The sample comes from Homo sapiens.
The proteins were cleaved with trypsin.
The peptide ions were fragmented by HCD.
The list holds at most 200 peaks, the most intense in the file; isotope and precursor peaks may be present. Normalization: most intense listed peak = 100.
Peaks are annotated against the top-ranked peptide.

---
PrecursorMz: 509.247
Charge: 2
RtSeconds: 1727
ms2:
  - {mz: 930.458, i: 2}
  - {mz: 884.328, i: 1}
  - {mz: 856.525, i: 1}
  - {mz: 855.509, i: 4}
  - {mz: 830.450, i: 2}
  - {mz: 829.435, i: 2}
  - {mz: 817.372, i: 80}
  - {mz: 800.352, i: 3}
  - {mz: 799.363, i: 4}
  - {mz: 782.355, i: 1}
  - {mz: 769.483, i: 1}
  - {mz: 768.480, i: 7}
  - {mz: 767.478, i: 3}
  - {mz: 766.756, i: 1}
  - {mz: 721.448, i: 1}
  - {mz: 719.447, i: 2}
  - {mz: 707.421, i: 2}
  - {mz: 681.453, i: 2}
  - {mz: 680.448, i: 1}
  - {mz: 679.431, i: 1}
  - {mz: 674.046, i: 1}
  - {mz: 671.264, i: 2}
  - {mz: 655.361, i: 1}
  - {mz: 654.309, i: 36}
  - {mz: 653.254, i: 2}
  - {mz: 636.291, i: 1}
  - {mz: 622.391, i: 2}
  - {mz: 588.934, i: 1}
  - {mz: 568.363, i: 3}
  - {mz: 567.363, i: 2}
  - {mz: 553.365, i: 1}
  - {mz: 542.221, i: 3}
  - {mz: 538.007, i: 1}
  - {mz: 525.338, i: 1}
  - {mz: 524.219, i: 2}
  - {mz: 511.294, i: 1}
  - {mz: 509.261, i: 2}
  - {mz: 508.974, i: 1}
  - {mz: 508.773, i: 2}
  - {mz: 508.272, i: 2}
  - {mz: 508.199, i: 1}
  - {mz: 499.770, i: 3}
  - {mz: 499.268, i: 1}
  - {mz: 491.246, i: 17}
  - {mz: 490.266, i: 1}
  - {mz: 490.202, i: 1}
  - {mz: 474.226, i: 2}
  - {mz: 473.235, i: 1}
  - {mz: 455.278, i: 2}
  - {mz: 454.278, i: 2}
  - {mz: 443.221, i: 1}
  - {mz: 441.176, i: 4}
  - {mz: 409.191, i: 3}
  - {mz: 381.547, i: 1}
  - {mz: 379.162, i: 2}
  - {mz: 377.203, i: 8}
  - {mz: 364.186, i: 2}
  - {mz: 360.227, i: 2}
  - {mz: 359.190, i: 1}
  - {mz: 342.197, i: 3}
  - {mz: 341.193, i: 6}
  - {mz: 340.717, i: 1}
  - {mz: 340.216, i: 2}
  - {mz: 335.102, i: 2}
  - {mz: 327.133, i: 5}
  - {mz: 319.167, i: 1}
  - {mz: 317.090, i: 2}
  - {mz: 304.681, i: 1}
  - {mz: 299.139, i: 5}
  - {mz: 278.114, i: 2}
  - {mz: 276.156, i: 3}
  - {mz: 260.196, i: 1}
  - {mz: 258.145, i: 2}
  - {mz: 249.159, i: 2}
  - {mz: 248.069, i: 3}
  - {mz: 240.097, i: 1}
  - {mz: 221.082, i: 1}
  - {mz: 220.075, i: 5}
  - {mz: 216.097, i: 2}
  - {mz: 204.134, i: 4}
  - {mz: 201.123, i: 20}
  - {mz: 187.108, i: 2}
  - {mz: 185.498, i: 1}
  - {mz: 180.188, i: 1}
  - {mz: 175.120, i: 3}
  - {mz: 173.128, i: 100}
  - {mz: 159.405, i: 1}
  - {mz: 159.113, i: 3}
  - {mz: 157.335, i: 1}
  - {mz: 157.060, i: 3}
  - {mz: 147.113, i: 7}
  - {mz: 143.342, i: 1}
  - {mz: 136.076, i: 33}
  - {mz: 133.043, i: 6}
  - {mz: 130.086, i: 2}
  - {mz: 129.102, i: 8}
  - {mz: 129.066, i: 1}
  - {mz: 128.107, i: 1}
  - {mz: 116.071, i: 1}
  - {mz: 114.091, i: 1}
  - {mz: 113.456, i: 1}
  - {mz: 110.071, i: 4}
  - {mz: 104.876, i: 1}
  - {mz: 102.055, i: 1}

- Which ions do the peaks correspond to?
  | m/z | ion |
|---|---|
| 147.11 | y1 +K |
| 276.16 | y2 +E |
| 377.20 | y3 +T |
| 491.25 | y4 +N |
| 654.31 | y5 +Y |
| 817.37 | y6 +Y |
| 409.19 | y6^2 |
| 930.46 | y7 +L |
| 201.12 | b2 +SL |
| 364.19 | b3 +Y |
| 129.10 | y1-18 |
| 130.09 | y1-17 |
| 258.15 | y2-18 |
| 359.19 | y3-18 |
| 473.24 | y4-18 |
| 799.36 | y6-18 |
| 800.35 | y6-17 |
| 173.13 | a2 |
| 216.10 | internal-NT |
| 278.11 | internal-YN |
| 299.14 | internal-YY-28 |
| 327.13 | internal-YY |
| 379.16 | internal-YNT |
| 441.18 | internal-YYN |
| 542.22 | internal-YYNT |
| 102.06 | imm(E) |
| 136.08 | imm(Y) |

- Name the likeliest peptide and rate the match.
  SLYYNTEK
Conf.: almost certain
Alternatives: none

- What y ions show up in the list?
  y1, y2, y3, y4, y5, y6 and y7.

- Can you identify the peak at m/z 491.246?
  Ion y4 is the peak at m/z 491.246: the last 4 residues (NTEK), charge 1+.

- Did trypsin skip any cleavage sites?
  Missed cleavages: none.

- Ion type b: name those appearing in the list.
  b2 and b3.